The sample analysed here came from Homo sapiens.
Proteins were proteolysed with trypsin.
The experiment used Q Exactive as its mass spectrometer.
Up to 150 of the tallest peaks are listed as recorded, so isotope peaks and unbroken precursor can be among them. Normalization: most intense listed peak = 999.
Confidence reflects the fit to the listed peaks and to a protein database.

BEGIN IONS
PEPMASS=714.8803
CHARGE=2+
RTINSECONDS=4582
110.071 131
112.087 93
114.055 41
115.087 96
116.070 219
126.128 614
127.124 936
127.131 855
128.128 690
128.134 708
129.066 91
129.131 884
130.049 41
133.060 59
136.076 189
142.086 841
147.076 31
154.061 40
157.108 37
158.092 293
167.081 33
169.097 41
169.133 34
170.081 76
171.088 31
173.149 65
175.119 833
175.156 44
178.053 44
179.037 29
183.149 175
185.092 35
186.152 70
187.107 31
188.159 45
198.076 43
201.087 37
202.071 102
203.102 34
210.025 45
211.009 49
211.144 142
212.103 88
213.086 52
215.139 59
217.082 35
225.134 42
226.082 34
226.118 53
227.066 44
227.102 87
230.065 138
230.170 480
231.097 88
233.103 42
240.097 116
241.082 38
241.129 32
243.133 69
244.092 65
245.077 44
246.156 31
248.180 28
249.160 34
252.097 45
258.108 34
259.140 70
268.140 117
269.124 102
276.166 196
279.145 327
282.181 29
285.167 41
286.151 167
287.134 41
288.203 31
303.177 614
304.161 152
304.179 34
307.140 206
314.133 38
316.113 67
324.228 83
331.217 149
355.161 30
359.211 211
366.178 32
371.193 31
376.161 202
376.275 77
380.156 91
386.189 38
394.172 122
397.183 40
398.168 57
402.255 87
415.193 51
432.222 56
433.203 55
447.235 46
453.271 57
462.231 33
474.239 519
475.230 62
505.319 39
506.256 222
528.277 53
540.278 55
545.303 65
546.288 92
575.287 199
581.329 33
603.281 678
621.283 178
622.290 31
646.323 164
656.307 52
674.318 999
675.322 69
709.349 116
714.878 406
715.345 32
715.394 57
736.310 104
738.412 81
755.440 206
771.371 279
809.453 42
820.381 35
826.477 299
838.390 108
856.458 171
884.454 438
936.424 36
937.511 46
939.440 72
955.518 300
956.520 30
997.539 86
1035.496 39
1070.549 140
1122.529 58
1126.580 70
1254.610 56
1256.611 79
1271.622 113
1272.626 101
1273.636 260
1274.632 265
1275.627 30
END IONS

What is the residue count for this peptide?
The peptide has 10 residues.

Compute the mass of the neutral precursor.
Mass (neutral) 1427.746 Da, computed as (m/z − 1.00728) × 2.

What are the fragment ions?
175.119 is y1, 303.177 is y2, 432.222 is y3, 545.303 is y4, 755.440 is y6, 826.477 is y7, 955.518 is y8, 1070.549 is y9, 359.211 is b1, 474.239 is b2, 603.281 is b3, 674.318 is b4, 771.371 is b5, 884.454 is b6, 997.539 is b7, 1126.580 is b8, 157.108 is y1-H2O, 158.092 is y1-NH3, 285.167 is y2-H2O, 286.151 is y2-NH3, 415.193 is y3-NH3, 528.277 is y4-NH3, 738.412 is y6-NH3, 809.453 is y7-NH3, 937.511 is y8-H2O, 656.307 is b4-H2O, 331.217 is a1, 575.287 is a3, 646.323 is a4, 856.458 is a6, 714.878 is parent^2, 169.097 is int AP, 183.149 is int PI-CO, 201.087 is int EA, 211.144 is int PI, 215.139 is int LE-CO, 217.082 is int DE-CO, 227.066 is int DE-H2O, 240.097 is int EQ-H2O, 243.133 is int LE, 245.077 is int DE, 258.108 is int EQ, 282.181 is int API, 316.113 is int DEA, 324.228 is int PIL, 371.193 is int LEQ, 453.271 is int PILE, 581.329 is int PILEQ, 112.087 is imm(R-NH3), 230.170 is tag ion, 126.128 is reporter ion, 127.124 is reporter ion, 127.131 is reporter ion, 128.128 is reporter ion, 128.134 is reporter ion, 129.131 is reporter ion, 304.179 is y2 isotope, 675.322 is b4 isotope, 956.520 is y8 isotope

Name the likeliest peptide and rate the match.
[+229.1629]-EDEAPILEQR
Confidence: high, 99%
Alternatives: none in contention

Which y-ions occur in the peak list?
y1, y2, y3, y4, y6, y7, y8 and y9.

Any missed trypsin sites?
Missed sites: 0.

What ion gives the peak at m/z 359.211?
The peak at m/z 359.211 is b1: the first residue (E), charge 1+.

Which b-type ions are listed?
b1, b2, b3, b4, b5, b6, b7 and b8.